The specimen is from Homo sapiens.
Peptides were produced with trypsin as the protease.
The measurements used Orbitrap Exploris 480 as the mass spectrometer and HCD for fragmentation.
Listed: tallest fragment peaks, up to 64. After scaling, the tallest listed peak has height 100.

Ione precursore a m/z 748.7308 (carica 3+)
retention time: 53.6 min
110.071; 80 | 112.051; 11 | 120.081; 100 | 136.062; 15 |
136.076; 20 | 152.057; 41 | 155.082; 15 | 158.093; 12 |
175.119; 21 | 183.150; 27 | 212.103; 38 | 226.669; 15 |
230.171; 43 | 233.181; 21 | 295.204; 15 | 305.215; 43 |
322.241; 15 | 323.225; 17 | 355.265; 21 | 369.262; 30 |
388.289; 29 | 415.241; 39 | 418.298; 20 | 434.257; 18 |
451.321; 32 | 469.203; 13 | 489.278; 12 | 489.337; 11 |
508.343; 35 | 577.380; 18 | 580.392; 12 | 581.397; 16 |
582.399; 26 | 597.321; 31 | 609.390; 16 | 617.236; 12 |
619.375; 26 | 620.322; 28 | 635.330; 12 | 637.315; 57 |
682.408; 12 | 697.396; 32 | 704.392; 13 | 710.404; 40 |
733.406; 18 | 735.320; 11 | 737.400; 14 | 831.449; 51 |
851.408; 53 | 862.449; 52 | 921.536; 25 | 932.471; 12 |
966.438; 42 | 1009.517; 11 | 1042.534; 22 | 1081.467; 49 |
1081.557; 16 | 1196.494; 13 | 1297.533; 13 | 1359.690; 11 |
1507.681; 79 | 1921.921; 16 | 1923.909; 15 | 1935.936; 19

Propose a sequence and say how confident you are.
(+304.21)-K(+304.21)PITDDDVDRISLC(+45.99)
Est. probability: 99%

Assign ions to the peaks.
305.215: cleaved tag; 369.262: b1 2+; 637.315: y5; 697.396: b7 2+; 735.320: y6-NH3; 851.408: y7; 966.438: y8; 1081.467: y9; 1196.494: y10; 1297.533: y11; 1507.681: y13